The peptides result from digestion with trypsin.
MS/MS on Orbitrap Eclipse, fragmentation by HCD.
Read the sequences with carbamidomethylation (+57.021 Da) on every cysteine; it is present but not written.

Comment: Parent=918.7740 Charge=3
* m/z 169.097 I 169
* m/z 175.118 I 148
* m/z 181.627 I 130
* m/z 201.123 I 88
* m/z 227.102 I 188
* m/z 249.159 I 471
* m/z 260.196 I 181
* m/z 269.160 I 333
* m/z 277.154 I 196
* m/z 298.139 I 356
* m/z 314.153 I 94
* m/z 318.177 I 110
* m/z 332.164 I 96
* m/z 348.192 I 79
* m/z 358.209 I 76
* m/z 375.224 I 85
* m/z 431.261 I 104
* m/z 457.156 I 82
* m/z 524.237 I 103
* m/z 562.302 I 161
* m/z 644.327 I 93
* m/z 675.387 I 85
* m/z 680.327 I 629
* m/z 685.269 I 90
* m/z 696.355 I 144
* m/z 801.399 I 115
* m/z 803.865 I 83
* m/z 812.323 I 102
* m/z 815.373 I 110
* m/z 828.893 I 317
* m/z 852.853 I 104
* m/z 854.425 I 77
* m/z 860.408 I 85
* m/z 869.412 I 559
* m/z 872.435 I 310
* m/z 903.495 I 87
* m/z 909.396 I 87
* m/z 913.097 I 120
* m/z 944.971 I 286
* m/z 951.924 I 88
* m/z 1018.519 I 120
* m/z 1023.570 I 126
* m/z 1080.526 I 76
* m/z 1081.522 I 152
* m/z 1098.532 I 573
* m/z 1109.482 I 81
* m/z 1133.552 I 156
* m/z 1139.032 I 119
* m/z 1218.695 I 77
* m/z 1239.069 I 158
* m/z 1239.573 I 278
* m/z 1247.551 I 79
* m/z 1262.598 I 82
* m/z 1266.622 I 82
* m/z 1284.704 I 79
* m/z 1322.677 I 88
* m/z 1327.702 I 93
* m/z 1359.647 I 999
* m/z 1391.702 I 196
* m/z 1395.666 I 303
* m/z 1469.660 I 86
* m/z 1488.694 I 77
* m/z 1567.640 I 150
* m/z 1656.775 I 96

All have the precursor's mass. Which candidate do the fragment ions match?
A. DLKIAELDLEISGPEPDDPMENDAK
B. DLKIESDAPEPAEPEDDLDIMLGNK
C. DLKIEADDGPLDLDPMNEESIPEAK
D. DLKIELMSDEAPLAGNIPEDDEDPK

The answer is DLKIESDAPEPAEPEDDLDIMLGNK, option B. Tally of matched b and y ions: 0 for A, 18 for B, 0 for C and 0 for D.

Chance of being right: 99%
Ion assignments:
318.177,y3
431.261,y4
562.302,y5
675.387,y6
903.495,y8
1018.519,y9
1133.552,y10
1262.598,y11
1359.647,y12
680.327,y12 2+
1488.694,y13
1656.775,y15
828.893,y15 2+
801.399,b7
872.435,b8
1098.532,b10
1266.622,b12
1395.666,b13
854.425,b8-H2O
1080.526,b10-H2O
1239.069,b23-NH3 2+
201.123,a2
913.097,precursor-NH3 3+
169.097,int AP
227.102,int PE
298.139,int APE
457.156,int PEDD
524.237,int PEPAE
685.269,int PEDDLD
1239.573,b23-NH3 2+ M+1